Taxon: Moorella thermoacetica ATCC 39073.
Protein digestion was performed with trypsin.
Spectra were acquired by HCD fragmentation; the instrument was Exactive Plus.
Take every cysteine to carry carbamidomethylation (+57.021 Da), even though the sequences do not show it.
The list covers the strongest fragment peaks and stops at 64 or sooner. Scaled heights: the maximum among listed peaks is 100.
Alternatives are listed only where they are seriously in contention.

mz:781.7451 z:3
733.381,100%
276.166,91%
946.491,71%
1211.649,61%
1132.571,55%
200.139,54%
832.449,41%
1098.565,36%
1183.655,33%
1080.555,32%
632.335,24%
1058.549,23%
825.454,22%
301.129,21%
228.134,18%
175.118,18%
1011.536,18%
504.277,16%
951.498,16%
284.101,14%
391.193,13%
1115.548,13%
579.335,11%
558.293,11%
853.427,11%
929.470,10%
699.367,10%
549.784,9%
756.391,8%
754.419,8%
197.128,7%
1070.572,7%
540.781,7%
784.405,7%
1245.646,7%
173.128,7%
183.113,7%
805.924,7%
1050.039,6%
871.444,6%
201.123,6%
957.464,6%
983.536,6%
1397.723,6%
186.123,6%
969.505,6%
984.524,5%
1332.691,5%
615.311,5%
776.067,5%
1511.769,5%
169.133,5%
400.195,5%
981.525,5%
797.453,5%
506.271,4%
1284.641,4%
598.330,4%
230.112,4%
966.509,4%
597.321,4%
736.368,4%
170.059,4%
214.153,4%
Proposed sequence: NISSRPVAWSIWNVTQLDTR
How sure: 99%
Elemental formula: C104H163N31O31
Mass error: +0.1 ppm
Share of listed intensity explained: 88%
Protein match: DUF4380 domain-containing protein (Moth_2023, Q2RGX0)
Location: 156-175
Protein's organism: Moorella thermoacetica
Observed mass: 2342.213 Da
Order not fixed by the main ion series: N1-I2, S3-R5, P6-V7
Annotation:
int PV-CO 169.13
int IS-CO 173.13
y1 175.12
int IS-H2O 183.11
int PV 197.13
a2 200.14
int IS 201.12
b2 228.13
int TQ 230.11
y2 276.17
int WN 301.13
y3 391.19
int WNV 400.20
y4 504.28
b9^2+ 506.27
b10-H2O^2+ 540.78
b10^2+ 549.78
b5 558.29
b11-H2O^2+ 597.32
y5-NH3 615.31
y5 632.34
b12^2+ 699.37
y6 733.38
b7 754.42
b13^2+ 756.39
prec-NH3^3+ 776.07
b14^2+ 805.92
b8 825.45
y7 832.45
y8-NH3 929.47
y8 946.49
a9 983.54
b9 1011.54
y18-NH3^2+ 1050.04
y18^2+ 1058.55
a10 1070.57
b10-H2O 1080.56
b10 1098.57
y9-NH3 1115.55
y9 1132.57
a11 1183.66
b11 1211.65
y10 1245.65
y11 1332.69
b12 1397.72
b13 1511.77